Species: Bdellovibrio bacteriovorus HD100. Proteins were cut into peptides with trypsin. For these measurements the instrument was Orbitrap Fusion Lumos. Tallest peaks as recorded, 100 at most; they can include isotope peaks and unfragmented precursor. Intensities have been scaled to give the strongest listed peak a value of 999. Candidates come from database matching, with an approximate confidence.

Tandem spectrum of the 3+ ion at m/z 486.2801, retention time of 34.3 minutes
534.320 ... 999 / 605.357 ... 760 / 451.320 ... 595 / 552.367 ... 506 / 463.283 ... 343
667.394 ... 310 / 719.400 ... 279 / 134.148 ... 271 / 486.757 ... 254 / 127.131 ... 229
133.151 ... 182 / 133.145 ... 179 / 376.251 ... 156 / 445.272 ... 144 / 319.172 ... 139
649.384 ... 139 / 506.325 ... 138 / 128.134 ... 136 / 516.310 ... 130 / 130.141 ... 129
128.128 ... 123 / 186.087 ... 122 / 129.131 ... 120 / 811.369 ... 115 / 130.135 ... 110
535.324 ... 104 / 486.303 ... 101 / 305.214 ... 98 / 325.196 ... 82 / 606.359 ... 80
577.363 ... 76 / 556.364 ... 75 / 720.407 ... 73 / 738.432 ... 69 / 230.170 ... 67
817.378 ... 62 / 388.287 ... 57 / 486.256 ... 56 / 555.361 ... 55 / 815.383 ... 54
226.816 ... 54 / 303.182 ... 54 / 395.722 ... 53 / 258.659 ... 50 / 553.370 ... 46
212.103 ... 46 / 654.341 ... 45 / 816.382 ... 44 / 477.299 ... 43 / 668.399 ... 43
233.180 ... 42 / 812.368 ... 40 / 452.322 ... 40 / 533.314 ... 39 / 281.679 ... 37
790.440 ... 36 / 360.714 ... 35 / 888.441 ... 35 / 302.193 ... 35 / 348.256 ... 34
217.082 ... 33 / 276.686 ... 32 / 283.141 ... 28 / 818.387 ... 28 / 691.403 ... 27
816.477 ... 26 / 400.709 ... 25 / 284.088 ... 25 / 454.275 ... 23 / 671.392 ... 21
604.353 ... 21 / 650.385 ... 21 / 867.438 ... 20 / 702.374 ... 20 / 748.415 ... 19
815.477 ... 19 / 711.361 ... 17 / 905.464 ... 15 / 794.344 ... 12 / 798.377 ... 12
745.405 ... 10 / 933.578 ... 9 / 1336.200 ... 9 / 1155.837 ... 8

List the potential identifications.
* (tmtpro)-ASAANADTK(tmtpro) - 0.99

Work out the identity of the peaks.
127.131 = reporter ion, 128.128 = reporter ion, 128.134 = reporter ion, 129.131 = reporter ion, 130.135 = reporter ion, 130.141 = reporter ion, 133.145 = reporter ion, 133.151 = reporter ion, 134.148 = reporter ion, 186.087 = internal AN, 217.082 = internal DT, 276.686 = y2++, 305.214 = tag ion, 325.196 = y3-H2O++, 348.256 = a1+, 360.714 = y4-H2O++, 376.251 = b1+, 445.272 = b2-H2O+, 451.320 = y1+, 452.322 = y1+ isotope, 463.283 = b2+, 506.325 = a3+, 516.310 = b3-H2O+, 534.320 = b3+, 535.324 = b3+ isotope, 552.367 = y2+, 553.370 = y2+ isotope, 577.363 = a4+, 605.357 = b4+, 606.359 = b4+ isotope, 649.384 = y3-H2O+, 650.385 = y3-H2O+ isotope, 667.394 = y3+, 668.399 = y3+ isotope, 691.403 = a5+, 702.374 = b5-NH3+, 719.400 = b5+, 720.407 = b5+ isotope, 738.432 = y4+, 790.440 = b6+, 888.441 = b7-NH3+, 905.464 = b7+

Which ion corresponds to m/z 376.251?
The peak at m/z 376.251 comes from b1+, that is, the first residue (A), charge 1+.

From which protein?
Outer membrane protein beta-barrel domain-containing protein (Bd3180, Q6MIH7), residues 66 to 74.

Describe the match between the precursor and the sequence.
The calculated m/z comes out at 486.2799, for an error of +0.4 ppm.

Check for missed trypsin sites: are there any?
None present.